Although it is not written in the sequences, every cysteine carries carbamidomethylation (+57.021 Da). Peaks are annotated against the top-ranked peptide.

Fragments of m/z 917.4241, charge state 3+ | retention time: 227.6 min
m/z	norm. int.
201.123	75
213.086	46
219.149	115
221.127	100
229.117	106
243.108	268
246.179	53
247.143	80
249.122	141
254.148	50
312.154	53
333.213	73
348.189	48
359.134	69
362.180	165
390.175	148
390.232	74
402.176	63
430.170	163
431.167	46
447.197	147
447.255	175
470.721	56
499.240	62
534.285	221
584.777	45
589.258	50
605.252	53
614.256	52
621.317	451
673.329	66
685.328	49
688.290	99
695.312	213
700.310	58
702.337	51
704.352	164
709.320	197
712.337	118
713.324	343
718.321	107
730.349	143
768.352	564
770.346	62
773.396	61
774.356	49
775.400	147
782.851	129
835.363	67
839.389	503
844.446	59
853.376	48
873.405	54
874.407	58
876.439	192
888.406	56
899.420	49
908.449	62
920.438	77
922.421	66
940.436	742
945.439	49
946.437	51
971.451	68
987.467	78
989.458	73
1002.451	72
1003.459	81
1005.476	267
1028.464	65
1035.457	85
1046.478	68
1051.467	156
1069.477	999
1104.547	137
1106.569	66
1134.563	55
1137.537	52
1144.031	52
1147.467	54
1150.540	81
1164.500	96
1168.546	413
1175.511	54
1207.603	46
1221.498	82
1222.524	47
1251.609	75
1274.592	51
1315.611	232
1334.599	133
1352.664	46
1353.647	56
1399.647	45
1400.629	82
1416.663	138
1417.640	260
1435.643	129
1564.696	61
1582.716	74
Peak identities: 201.12 [VE-CO internal]; 219.15 [FV-CO internal]; 221.13 [TF-CO internal]; 229.12 [VE internal]; 243.11 [b3]; 246.18 [y2]; 247.14 [FV internal]; 249.12 [TF internal]; 333.21 [y3]; 348.19 [TFV internal]; 362.18 [a4]; 390.18 [b4]; 390.23 [y4]; 430.17 [b5-NH3]; 447.20 [b5]; 447.26 [y5]; 470.72 [y10++]; 534.29 [y6]; 584.78 [y12++]; 589.26 [PSVW[+3.9949]D internal]; 614.26 [b7-NH3]; 621.32 [y7]; 704.35 [y8-CH4SO]; 712.34 [b8-H2O]; 713.32 [b8-NH3]; 730.35 [b8]; 768.35 [y8]; 839.39 [y9]; 876.44 [y10-CH4SO]; 922.42 [y10-H2O]; 940.44 [y10]; 1002.45 [y19-NH3++]; 1005.48 [y11-CH4SO]; 1035.46 [b10]; 1051.47 [y11-H2O]; 1069.48 [y11]; 1104.55 [y12-CH4SO]; 1144.03 [y22-NH3++]; 1147.47 [b11-NH3]; 1150.54 [y12-H2O]; 1164.50 [b11]; 1168.55 [y12]; 1251.61 [y13-CH4SO]; 1315.61 [y13]; 1334.60 [b13]; 1352.66 [y14-CH4SO]; 1399.65 [y14-NH3]; 1416.66 [y14]; 1417.64 [b14-H2O]; 1435.64 [b14]; 1564.70 [b15-H2O]; 1582.72 [b15]
Suggested sequence: AGNFGPSVW[+3.9949]DEGLTFVETAM[+15.9949]SSGGSVK
Est. probability: 0.90
Theoretical neutral mass: 2749.2541 Da

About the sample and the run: The proteins were cleaved with trypsin. How were the spectra acquired? On Q Exactive, using HCD.